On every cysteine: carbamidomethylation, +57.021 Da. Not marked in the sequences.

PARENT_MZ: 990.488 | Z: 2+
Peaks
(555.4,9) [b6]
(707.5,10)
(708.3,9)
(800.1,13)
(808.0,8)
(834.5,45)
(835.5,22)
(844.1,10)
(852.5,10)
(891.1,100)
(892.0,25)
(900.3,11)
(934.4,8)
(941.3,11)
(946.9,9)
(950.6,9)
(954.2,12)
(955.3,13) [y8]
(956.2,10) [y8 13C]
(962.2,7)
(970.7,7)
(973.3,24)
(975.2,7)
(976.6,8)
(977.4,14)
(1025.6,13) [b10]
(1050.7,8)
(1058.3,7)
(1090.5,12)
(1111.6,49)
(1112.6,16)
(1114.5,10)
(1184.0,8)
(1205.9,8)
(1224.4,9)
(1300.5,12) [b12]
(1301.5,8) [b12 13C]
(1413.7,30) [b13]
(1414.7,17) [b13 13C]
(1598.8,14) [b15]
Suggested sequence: DAIAALNQEVM(ox)QIGQSIY
Confidence: good, 85%
Not ruled out: none in contention
Modified residues: oxidation on M11 | Chemical formula: C85H138N22O30S | Calculated monoisotopic mass: 1978.9670 Da | Matched intensity: 20% | Backbone bonds with an ion: 5 of 17 | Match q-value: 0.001 | Measured neutral mass: 1978.961 Da | Order not shown by the fragments: D1-L6, N7-V10, M11-Q12, G14-Q15, S16-Y18

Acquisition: Species of origin: Ceratopteris richardii. Proteins were proteolysed with trypsin. Which instrument? Orbitrap Fusion. MS2 resolution: low (0.5 m/z tolerance).